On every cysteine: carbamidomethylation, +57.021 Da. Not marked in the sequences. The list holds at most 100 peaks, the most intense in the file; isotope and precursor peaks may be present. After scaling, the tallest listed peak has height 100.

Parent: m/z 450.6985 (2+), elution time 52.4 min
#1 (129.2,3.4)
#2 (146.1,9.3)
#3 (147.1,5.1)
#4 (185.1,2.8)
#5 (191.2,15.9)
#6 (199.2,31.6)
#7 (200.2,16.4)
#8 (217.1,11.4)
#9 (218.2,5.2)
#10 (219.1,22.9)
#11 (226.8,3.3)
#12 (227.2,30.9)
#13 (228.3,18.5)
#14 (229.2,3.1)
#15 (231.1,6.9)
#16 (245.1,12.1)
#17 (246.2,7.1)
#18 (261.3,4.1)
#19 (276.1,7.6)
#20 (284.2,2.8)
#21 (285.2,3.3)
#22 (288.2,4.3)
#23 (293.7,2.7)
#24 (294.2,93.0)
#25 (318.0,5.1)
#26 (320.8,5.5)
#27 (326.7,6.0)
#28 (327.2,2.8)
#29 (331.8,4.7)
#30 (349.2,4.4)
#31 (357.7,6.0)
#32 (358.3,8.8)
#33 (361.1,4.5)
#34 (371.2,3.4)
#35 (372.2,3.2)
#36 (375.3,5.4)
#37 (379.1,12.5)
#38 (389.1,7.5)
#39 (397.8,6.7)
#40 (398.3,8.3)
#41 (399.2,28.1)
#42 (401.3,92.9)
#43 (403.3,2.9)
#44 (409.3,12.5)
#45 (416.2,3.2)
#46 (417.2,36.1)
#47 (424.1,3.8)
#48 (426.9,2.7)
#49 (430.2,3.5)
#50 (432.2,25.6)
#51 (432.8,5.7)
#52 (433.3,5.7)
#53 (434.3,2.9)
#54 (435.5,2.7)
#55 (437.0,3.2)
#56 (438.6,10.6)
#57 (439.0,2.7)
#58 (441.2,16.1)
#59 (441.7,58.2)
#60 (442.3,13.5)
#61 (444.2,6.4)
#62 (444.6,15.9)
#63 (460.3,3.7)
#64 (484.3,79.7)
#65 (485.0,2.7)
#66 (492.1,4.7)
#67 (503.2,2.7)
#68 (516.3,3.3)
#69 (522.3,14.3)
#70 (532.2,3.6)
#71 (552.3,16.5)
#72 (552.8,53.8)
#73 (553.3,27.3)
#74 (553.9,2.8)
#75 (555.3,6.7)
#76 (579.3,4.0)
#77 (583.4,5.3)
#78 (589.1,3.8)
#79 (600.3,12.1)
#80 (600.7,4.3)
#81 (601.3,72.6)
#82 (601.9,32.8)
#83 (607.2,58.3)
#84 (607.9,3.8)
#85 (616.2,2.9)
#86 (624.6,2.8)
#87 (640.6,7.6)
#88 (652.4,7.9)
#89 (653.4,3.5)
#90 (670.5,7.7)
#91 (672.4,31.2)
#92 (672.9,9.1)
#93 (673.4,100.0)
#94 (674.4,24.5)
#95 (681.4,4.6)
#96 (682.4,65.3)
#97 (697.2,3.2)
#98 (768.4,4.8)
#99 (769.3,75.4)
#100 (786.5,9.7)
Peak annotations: y1 147.1, a2 191.2, b2 219.1, y2-H2O 276.1, y2 294.2, b3-H2O 361.1, b3 379.1, y3 409.3, parent-H2O²⁺ 441.7, y4 522.3, b5 607.2, y5 682.4, y6 769.3
Assignment: MSCIDFK
Estimated confidence: almost certain, 99%
Next best: nothing close
Modified residues: only the fixed ones
Formula: C38H61N9O12S2
Calculated mass: 899.3881 Da
Bonds covered: 6 of 6
Observed mass: 899.382 Da

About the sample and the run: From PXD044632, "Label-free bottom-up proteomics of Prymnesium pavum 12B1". Species: Prymnesium parvum. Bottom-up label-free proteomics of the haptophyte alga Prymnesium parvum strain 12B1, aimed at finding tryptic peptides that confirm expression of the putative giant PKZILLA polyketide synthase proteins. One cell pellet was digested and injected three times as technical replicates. Conditions of this sample: strain: 12B1; material: lyophilized cell pellet; extract: tryptic peptides (urea/SDS lysate). Protein cleavage by trypsin. Instrument: Orbitrap Fusion, CID. Fragments were measured at unit resolution, so match them within 0.5 m/z.